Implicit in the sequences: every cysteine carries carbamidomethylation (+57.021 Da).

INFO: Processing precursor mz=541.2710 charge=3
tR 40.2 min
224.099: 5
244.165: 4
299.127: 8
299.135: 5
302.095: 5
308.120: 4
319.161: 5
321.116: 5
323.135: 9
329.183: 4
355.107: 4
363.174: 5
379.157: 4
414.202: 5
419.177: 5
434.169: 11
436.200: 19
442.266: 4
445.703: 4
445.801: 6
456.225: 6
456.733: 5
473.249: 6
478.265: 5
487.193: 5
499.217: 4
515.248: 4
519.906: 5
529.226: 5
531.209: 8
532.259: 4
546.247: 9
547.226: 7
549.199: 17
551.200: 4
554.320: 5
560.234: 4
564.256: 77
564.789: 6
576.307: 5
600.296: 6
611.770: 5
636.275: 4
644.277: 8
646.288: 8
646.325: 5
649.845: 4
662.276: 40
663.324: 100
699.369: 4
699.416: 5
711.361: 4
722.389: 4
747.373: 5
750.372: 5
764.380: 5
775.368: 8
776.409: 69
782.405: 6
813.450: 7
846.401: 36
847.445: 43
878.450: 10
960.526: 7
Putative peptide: M(+15.99)TGQDLLALVQTCR (99%)
Modifications: oxidation on M1
Protein match: DNA gyrase subunit B (gyrB, B8GXQ0)
Position in protein: 591-604
Measured neutral mass: 1620.791 Da
Matched peaks: 329.183 (VQT internal) | 414.202 (GQDL internal) | 419.177 (y3-NH3) | 434.169 (b4) | 436.200 (y3) | 442.266 (LVQT internal) | 546.247 (y4-H2O) | 547.226 (y4-NH3) | 549.199 (b5) | 564.256 (y4) | 644.277 (b6-H2O) | 646.288 (y5-NH3) | 649.845 (y11-H2O++) | 662.276 (b6) | 663.324 (y5) | 747.373 (a7) | 775.368 (b7) | 776.409 (y6) | 782.405 (b8-CH4SO) | 846.401 (b8) | 847.445 (y7) | 960.526 (y8)

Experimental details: Sample source (organism): Caulobacter vibrioides NA1000. The peptides come from proteins digested with trypsin. Spectrometer: timsTOF Pro.